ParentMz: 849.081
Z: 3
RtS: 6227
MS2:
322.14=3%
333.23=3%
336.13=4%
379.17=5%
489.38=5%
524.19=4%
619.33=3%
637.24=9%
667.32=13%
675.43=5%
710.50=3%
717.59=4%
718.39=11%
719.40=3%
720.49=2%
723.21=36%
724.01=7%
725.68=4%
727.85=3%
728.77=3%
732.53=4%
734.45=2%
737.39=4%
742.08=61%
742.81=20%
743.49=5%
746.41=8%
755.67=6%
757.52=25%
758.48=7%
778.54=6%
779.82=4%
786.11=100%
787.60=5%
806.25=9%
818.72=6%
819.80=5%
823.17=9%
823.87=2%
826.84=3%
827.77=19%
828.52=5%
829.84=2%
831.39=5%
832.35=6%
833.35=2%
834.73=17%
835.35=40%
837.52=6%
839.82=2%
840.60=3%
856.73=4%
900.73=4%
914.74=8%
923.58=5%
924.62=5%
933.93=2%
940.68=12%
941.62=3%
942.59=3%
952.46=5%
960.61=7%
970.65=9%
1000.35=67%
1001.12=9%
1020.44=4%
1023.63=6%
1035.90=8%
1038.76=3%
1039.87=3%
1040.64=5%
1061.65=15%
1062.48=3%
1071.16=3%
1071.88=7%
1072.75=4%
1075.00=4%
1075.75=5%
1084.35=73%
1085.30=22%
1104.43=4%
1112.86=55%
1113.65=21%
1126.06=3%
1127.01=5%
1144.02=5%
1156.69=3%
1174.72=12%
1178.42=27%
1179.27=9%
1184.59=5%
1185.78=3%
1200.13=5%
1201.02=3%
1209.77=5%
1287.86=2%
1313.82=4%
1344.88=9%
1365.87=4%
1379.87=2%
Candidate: [Carbamyl]-FMGPAPMSQVRLFNAHPTGAMNK
Confidence in the match: 0.35
Competing matches: none in contention
Precursor neutral mass: 2544.221 Da
Labelled peaks: 322.14 b2, 379.17 b3, 667.32 y18 3+, 718.39 y7, 719.40 y7 isotope, 723.21 y20 3+, 742.08 y21 3+, 778.54 y14 2+, 786.11 y22 3+, 914.74 b16 2+, 1000.35 y18 2+, 1040.64 y10, 1084.35 y20 2+, 1112.86 y21 2+, 1178.42 y22 2+

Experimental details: Organism(s): Bacillus subtilis subsp. subtilis str. 168. Digest: trypsin. The technique used to fragment the peptides was CID. MS2 resolution: low (0.5 m/z tolerance).